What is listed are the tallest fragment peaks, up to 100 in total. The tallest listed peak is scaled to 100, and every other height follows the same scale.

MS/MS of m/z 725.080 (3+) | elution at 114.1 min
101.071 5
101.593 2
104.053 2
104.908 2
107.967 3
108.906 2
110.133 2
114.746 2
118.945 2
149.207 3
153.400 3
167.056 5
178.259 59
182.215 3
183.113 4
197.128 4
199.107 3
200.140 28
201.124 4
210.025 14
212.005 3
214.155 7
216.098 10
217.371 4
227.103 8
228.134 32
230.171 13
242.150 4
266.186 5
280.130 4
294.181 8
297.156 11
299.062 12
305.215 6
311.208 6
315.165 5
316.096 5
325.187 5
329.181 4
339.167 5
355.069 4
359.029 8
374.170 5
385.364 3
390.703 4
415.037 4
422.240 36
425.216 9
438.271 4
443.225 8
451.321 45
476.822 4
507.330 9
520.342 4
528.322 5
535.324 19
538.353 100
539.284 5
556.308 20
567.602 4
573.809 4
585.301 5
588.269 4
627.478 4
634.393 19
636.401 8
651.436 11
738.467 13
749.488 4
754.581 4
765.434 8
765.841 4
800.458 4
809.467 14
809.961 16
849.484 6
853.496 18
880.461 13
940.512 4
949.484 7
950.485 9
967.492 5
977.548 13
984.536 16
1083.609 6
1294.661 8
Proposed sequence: NLSQLPPVQIVMDSLSK[TMTpro] (99%)
Molecular formula: C90[13C]7H166N22[15N]2O29S; Monoisotopic mass: 2172.2149 Da; Explained intensity: 61%; Cleavages seen: 13 of 16; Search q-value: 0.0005; Measured neutral mass: 2172.218 Da; Stretches of unproven order: N1-L2, P6-V8
Peak identities:
101.071: Imm-Q
104.053: Imm-M
183.113: internal LS-H2O
197.128: internal PV
200.140: a2+
201.124: internal LS
214.155: internal QL-CO
216.098: internal SQ
228.134: b2+
242.150: internal QL
294.181: internal PPV
297.156: b3-H2O+
305.215: intact tag
315.165: b3+
325.187: internal PVQ
329.181: internal LSQ
422.240: internal PPVQ
425.216: b4-H2O+
438.271: internal PVQI
443.225: b4+
451.321: y1+
520.342: y2-H2O+
535.324: internal PPVQI
538.353: y2+
539.284: b5-NH3+
556.308: b5+
634.393: internal PPVQIV
651.436: y3+
738.467: y4+
800.458: y12-H2O++
809.467: y12++
849.484: b8+
853.496: y5+
977.548: b9+
984.536: y6+
1083.609: y7+

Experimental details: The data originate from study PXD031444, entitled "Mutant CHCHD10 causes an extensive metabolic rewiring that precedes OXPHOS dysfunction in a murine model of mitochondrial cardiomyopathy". The analysed material came from Mus musculus. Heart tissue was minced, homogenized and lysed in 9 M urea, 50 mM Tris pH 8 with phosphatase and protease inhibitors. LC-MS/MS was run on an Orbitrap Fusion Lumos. Conditions of this sample: material: heart. Cleavage enzyme: trypsin. Instrument: Orbitrap Fusion Lumos, HCD.